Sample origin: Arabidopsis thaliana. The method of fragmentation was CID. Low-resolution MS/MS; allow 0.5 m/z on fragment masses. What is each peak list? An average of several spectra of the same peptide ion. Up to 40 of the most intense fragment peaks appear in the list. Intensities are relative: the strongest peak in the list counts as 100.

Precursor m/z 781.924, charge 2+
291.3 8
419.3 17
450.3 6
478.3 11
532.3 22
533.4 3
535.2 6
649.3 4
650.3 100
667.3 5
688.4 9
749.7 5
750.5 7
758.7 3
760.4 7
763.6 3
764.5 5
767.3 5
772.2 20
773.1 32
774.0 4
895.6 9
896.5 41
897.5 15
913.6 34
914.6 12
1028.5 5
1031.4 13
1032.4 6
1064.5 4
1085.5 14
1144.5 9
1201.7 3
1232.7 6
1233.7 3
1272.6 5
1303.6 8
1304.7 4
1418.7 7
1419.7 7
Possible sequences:
1. [iTRAQ4plex]-DAFGDQPGVLGAK[iTRAQ4plex]: secure, 99%
Modifications: an iTRAQ 4-plex tag on the N-terminus and an iTRAQ 4-plex tag on K13
Matched intensity: 84%
Bond coverage: 10 of 12
Protein: RNA-binding protein CP33, chloroplastic (CP33, Q39061)
Position in protein: 237-249
Taxon: Arabidopsis thaliana
Peaks accounted for: 650.3 (b5); 896.5 (y8-NH3); 913.6 (y8); 773.1 (precursor-H2O^2); 532.3 (y4); 419.3 (y3); 897.5 (y8-NH3 iso1); 1085.5 (y10); 1031.4 (b9); 914.6 (y8 iso1); 478.3 (b3); 895.6 (y8-H2O); 1144.5 (b10); 688.4 (y6); 1303.6 (y12); 291.3 (y1); 760.4 (b6-H2O); 450.3 (a3); 535.2 (b4); 1232.7 (y11); 1032.4 (b9 iso1); 1028.5 (y9); 1272.6 (b12); 1304.7 (y12 iso1); 533.4 (y4 iso1); 1201.7 (b11); 1233.7 (y11 iso1)